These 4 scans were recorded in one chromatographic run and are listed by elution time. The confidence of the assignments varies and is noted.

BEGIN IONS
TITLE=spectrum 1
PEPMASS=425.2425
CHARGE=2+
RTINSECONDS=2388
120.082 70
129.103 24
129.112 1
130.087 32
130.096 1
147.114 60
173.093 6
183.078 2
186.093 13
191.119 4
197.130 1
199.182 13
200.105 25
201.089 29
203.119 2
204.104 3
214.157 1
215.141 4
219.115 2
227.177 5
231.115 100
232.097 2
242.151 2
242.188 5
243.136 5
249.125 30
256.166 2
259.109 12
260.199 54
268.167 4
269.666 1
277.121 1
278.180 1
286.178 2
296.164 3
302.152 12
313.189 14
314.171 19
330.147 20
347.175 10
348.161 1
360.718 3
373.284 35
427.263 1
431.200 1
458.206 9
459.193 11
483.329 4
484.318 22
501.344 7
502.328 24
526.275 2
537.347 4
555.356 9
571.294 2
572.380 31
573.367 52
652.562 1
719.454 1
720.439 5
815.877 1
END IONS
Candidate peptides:
1. EFAQ(deam)IIK 90%
2. EFAELIK 5%
Different peptides fit this precursor.
Explained intensity: 67% | Measured neutral mass: 848.470 Da | Residues whose order the peaks leave open: none
Assignments (best match): 120.082 is F immonium; 147.114 is y1; 260.199 is y2; 573.367 is y5; 373.284 is y3; 130.087 is y1-NH3; 249.125 is a2; 201.089 is internal AQ(deam); 129.103 is y1-H2O; 502.328 is y4; 484.318 is y4-H2O; 330.147 is b3-H2O; 314.171 is internal AQ(deam)I; 199.182 is internal II-CO; 259.109 is b2-H2O; 459.193 is b4-H2O; 173.093 is internal AQ(deam)-CO; 227.177 is internal II; 720.439 is y6; 243.136 is internal Q(deam)I; 242.188 is y2-H2O; 215.141 is internal Q(deam)I-CO; 191.119 is internal FA-CO; 360.718 is y6++; 219.115 is internal FA; 277.121 is b2; 348.161 is b3

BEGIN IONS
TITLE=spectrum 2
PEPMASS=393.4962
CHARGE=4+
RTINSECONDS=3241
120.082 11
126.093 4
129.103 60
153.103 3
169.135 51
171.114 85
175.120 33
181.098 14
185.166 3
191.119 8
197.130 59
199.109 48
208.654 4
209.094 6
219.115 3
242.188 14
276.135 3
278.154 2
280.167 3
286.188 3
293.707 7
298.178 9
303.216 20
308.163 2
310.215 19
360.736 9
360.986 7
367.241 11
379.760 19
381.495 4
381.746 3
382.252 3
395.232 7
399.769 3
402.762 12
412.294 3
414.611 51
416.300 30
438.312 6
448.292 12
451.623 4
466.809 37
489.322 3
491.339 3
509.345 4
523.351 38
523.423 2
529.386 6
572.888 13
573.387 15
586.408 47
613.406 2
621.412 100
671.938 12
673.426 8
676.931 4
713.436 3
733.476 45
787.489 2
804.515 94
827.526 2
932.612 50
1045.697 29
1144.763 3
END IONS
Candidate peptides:
1. MPTPVIKAFGILKR 99%
Explained intensity: 88% | Protein: Fumarate hydratase, mitochondrial (FH, P07954) | Measured neutral mass: 1569.956 Da | Residues whose order the peaks leave open: none
Assignments: 621.412 is y11++; 804.515 is y7; 171.114 is internal GI; 197.130 is internal PV; 169.135 is internal PV-CO; 414.611 is y11+++; 932.612 is y8; 199.109 is internal PT; 586.408 is y5; 733.476 is y6; 523.351 is y9++; 466.809 is y8++; 175.120 is y1; 416.300 is y3; 1045.697 is y9; 303.216 is y2; 310.215 is internal PVI; 573.387 is y10++ M+1; 242.188 is internal IK; 181.098 is internal PT-H2O; 572.888 is y10++; 402.762 is y7++; 448.292 is y12+++; 671.938 is y12++; 367.241 is y6++; 120.082 is F immonium; 298.178 is internal TPV; 360.736 is y13++++; 191.119 is internal AF-CO; 360.986 is y13++++ M+1; 293.707 is y5++; 395.232 is internal PTPV; 529.386 is y4; 438.312 is internal PVIK; 509.345 is internal PVIKA; 208.654 is y3++; 1144.763 is y10; 276.135 is internal AFG; 286.188 is y2-NH3; 219.115 is internal AF; 280.167 is internal TPV-H2O; 412.294 is internal VIKA; 787.489 is y7-NH3

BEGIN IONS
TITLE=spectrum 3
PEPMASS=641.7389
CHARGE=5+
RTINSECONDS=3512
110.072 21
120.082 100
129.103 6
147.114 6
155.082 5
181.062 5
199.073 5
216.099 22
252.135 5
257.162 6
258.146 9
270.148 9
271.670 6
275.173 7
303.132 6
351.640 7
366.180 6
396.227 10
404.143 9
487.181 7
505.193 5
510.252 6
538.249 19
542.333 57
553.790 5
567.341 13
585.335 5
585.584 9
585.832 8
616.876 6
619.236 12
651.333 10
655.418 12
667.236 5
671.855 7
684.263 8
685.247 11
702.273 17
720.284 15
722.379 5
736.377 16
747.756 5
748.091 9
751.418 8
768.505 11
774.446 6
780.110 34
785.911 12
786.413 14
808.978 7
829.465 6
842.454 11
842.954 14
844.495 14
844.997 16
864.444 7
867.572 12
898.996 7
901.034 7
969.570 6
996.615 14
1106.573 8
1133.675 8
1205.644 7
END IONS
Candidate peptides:
1. SQSSNDTFPTAMHIAAAIEVHEVLLPGLQK 99%
Explained intensity: 73% | Protein: Fumarate hydratase, mitochondrial (FH, P07954) | Measured neutral mass: 3203.658 Da | Residues whose order the peaks leave open: S1-Q2, S4-D6, T10-M12, A16-E19, P26-L28
Assignments: 120.082 is F immonium; 542.333 is y5; 780.110 is y22+++; 216.099 is b2; 110.072 is H immonium; 538.249 is internal PTAMH; 702.273 is b7-H2O; 844.997 is y16++ M+1; 720.284 is b7; 996.615 is y9; 844.495 is y16++; 567.341 is y10++; 655.418 is y6; 619.236 is b6; 867.572 is y8; 768.505 is y7; 396.227 is internal PGLQ; 651.333 is internal PTAMHI; 258.146 is y2-NH3; 270.148 is internal PTA; 748.091 is y21+++ M+1; 404.143 is internal SSND; 1133.675 is y10; 275.173 is y2; 901.034 is y17++; 487.181 is b5-NH3; 808.978 is y15++; 257.162 is y2-H2O; 271.670 is y5++; 366.180 is internal EVH; 616.876 is y11++; 147.114 is y1; 303.132 is b3; 969.570 is y18++; 129.103 is y1-H2O; 252.135 is internal PTA-H2O; 199.073 is b2-NH3; 747.756 is y21+++; 155.082 is internal PG

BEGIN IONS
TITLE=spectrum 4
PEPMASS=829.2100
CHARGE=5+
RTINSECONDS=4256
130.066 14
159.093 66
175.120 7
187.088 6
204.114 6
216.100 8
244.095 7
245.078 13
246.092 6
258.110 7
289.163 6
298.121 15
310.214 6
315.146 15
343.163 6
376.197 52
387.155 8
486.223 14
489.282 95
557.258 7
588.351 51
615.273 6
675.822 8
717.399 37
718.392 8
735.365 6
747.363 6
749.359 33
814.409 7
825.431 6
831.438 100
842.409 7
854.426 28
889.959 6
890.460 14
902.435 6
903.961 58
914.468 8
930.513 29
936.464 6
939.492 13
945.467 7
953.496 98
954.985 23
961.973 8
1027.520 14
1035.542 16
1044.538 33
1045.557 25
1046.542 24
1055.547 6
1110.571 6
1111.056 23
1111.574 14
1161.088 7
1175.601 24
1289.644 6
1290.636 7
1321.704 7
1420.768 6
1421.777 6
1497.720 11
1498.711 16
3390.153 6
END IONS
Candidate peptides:
1. AADEVAEGKLNDHFPLVVWQTGSGTQ(deam)TNMNVNEVISNR 45%
2. AADEVAEGKLNDHFPLVVWQTGSGTQTN(deam)MNVNEVISNR 35%
3. AADEVAEGKLNDHFPLVVWQ(deam)TGSGTQTNMNVNEVISNR 15%
The peaks do not settle the modification site.
Protein: Fumarate hydratase, mitochondrial (FH, P07954) | Measured neutral mass: 4141.014 Da
Assignments (best match): 831.438 is y7; 953.496 is b18++; 489.282 is y4; 159.093 is W immonium; 903.961 is b17++; 376.197 is y3; 588.351 is y5; 717.399 is y6; 749.359 is b14++; 1044.538 is y9; 930.513 is y8; 854.426 is b16++; 1175.601 is y10; 1046.542 is b19++; 315.146 is internal WQ; 1027.520 is y9-NH3; 486.223 is b5; 245.078 is internal DE; 1497.720 is b14; 216.100 is internal TN; 387.155 is b4; 675.822 is b13++; 175.120 is y1; 258.110 is b3; 1161.088 is b21++; 244.095 is internal NE; 557.258 is b6; 814.409 is y7-NH3; 1289.644 is y11; 246.092 is internal NM; 343.163 is internal LND; 1110.571 is b20++; 902.435 is y17-H2O++; 289.163 is y2; 310.214 is internal PLV

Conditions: Sample from Homo sapiens. Proteins were cut into peptides with trypsin. Ion dissociation was performed by HCD.